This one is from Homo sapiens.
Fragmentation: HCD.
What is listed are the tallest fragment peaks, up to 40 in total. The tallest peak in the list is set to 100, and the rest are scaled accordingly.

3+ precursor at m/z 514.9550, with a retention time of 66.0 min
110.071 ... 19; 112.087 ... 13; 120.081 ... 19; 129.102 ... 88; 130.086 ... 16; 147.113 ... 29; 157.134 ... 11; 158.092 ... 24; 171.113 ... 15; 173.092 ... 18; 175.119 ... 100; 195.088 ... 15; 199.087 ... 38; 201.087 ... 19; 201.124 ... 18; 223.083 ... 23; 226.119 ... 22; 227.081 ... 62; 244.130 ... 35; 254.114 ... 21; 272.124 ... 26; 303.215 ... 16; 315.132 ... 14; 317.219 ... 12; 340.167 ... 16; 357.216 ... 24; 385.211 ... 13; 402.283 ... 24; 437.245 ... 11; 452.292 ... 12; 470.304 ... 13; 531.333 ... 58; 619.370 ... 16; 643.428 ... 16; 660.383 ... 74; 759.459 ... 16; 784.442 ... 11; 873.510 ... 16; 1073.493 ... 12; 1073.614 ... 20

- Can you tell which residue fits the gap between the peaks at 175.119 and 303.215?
  It works out to 128.096, which fits lysine (K) (residue mass 128.095).

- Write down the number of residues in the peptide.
  Peptide length = 13 residues.

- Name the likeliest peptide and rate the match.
  IDKIAENVEEVKR (99%)

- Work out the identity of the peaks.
  175.119 y1 | 660.383 y5 | 531.333 y4 | 402.283 y3 | 158.092 y1-NH3 | 357.216 b3 | 201.124 a2 | 303.215 y2 | 315.132 internal-AEN | 112.087 R-NH3 immonium | 470.304 b4 | 452.292 b4-H2O | 437.245 y7 2+

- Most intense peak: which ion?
  The ion at m/z 175.119 is y1, corresponding to the last residue (R), charge 1+.

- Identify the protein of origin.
  Syntaxin-1A (STX1A, Q16623), residues 44 to 56.

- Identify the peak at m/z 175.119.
  You are looking at y1 at m/z 175.119, which corresponds to the last residue (R), charge 1+.